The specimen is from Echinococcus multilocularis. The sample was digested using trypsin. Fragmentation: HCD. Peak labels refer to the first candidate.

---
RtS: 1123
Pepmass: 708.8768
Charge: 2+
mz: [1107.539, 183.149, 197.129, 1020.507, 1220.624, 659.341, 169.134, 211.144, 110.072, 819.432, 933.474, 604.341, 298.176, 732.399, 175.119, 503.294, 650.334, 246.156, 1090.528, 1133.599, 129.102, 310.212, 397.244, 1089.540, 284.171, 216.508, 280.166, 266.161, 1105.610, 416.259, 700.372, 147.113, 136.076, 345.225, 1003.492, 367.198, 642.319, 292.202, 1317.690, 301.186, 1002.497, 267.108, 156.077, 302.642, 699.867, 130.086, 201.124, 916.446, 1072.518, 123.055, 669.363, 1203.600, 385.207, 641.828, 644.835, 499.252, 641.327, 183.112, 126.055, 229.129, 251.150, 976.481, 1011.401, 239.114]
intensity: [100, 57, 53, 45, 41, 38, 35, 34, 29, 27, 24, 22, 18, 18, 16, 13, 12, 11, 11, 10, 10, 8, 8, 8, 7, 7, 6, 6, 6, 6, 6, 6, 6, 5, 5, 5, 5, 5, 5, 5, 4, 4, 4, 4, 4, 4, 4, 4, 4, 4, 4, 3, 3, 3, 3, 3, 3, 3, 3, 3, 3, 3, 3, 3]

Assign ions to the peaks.
m/z 175.12: y1
m/z 246.16: y2
m/z 345.23: y3
m/z 416.26: y4
m/z 503.29: y5
m/z 604.34: y6
m/z 732.40: y7
m/z 819.43: y8
m/z 933.47: y9
m/z 1020.51: y10
m/z 1107.54: y11
m/z 1220.62: y12
m/z 659.34: y13++
m/z 197.13: b2
m/z 310.21: b3
m/z 397.24: b4
m/z 1072.52: b11
m/z 229.13: y2-NH3
m/z 916.45: y9-NH3
m/z 1002.50: y10-H2O
m/z 1203.60: y12-NH3
m/z 650.33: y13-H2O++
m/z 292.20: b3-H2O
m/z 169.13: a2
m/z 699.87: prec-H2O++
m/z 183.11: int LS-H2O
m/z 183.15: int PL-CO
m/z 201.12: int LS
m/z 211.14: int PL
m/z 280.17: int PLS-H2O
m/z 298.18: int PLS
m/z 385.21: int PLSS
m/z 499.25: int PLSSN
m/z 700.37: prec-H2O++ isotope
m/z 1003.49: y10-H2O isotope

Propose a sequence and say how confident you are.
VPLSSNSQTSAVAR
Est. probability: 99%
Next best: nothing close

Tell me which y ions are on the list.
y1, y2, y3, y4, y5, y6, y7, y8, y9, y10, y11, y12 and y13.

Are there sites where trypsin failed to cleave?
No, none.